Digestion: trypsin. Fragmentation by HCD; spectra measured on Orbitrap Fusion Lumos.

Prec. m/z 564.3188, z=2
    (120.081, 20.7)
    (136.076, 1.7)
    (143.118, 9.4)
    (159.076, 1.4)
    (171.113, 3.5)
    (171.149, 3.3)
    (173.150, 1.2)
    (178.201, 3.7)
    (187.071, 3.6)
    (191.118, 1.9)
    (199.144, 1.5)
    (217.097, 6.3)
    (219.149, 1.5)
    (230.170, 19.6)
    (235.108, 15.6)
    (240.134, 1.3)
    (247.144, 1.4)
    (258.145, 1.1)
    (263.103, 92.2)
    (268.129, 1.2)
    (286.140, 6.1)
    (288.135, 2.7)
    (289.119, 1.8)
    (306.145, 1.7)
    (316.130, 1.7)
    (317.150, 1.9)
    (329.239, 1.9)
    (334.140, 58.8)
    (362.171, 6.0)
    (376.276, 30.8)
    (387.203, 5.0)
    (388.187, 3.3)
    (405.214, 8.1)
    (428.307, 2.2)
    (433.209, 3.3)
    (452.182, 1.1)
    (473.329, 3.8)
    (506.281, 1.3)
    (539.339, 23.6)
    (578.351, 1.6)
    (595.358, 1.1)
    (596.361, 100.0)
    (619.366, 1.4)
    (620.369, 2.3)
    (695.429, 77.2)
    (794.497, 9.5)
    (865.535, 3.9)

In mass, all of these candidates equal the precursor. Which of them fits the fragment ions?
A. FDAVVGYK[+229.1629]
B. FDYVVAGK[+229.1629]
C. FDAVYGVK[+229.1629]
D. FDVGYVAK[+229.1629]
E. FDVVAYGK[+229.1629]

Best fit: A
Looking at matched b and y ions, we get 9 for A, 3 for B, 7 for C, 4 for D and 5 for E.

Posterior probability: 0.99
Identified fragments: y1 at 376.276; y2 at 539.339; y3 at 596.361; y4 at 695.429; y5 at 794.497; y6 at 865.535; b2 at 263.103; b3 at 334.140; b4 at 433.209; y3-H2O at 578.351; b3-H2O at 316.130; a2 at 235.108; a3 at 306.145; a4 at 405.214; int AV-CO at 143.118; int DA-CO at 159.076; int AV at 171.113; int VV-CO at 171.149; int DA at 187.071; int VV at 199.144; int DAV at 286.140; imm F at 120.081; imm Y at 136.076; tag ion at 230.170